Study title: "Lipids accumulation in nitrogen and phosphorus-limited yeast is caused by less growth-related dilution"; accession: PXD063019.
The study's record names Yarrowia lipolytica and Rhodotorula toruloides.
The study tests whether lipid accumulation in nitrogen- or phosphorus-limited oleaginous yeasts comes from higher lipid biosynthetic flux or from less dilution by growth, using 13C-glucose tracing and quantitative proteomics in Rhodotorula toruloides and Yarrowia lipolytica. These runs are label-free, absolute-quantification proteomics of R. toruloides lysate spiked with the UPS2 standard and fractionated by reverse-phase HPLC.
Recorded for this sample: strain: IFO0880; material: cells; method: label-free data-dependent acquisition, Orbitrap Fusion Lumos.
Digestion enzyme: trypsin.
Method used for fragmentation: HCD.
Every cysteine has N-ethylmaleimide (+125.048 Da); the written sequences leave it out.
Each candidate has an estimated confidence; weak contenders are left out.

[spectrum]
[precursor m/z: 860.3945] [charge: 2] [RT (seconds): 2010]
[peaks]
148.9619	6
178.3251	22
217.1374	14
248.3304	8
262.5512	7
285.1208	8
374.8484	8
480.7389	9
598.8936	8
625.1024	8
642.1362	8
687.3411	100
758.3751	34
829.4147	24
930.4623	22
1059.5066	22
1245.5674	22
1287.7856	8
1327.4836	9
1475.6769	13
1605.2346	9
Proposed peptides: {"MLTEGEETAAPGPSSSR": "90%"}
Chemical formula: C69H114N20O29S; Theoretical neutral mass: 1718.7781 Da; Error: -2.1 ppm; Share of listed intensity explained: 65%; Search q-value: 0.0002; Protein: Uncharacterized protein (FGENESH: predicted gene_9.367, A0A0K3CL25); Residues: 77-93; Organism: Rhodotorula toruloides; Stretches of unproven order: M1-E4, G5-E6, P11-R17
Fragment assignments: a2 217.1374 | y7 687.3411 | y8 758.3751 | y9 829.4147 | y10 930.4623 | y11 1059.5066 | y13 1245.5674